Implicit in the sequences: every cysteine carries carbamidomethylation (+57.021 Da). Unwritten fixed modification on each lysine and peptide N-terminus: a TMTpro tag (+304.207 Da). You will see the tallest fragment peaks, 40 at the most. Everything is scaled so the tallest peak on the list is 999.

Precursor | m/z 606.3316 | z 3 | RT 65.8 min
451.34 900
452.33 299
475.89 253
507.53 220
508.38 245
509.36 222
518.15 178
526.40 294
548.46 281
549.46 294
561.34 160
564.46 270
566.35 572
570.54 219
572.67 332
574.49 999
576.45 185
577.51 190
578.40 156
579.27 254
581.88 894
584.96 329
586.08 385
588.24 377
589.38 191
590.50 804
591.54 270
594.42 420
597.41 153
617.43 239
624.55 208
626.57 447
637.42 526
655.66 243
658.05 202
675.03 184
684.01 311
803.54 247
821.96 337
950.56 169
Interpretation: AWGAIM(+15.99)TEADK (confidence 99%)
Mods: oxidation on M6 | Precursor mass error: +2.4 ppm | Share of listed intensity explained: 42% | Backbone bonds with an ion: 7 of 10 | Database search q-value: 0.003 | Protein's organism: Homo sapiens
Peak labels: y1 at 451.34, b8-H2O++ at 581.88, y2 at 566.35, y3 at 637.42, b9++ at 626.57, b10++ at 684.01, y1 13C at 452.33, b7++ at 526.40, y7++ at 564.46, b6++ at 475.89, b5 at 803.54, b9-H2O++ at 617.43, b10-H2O++ at 675.03, b6 at 950.56

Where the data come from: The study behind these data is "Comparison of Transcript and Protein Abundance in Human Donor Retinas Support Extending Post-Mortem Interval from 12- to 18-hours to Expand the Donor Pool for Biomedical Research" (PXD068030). Biological source: Homo sapiens. Experimental condition: material: retina (macular punch inferior to fovea); mixed in multiplex: post-mortem interval 12 h and 18 h, 7 donors; fraction: high pH fraction 30% acetonitrile. Digestion was done with trypsin. Spectra were recorded on Orbitrap Eclipse using CID fragmentation. The fragment scans are low resolution (about ±0.5 m/z).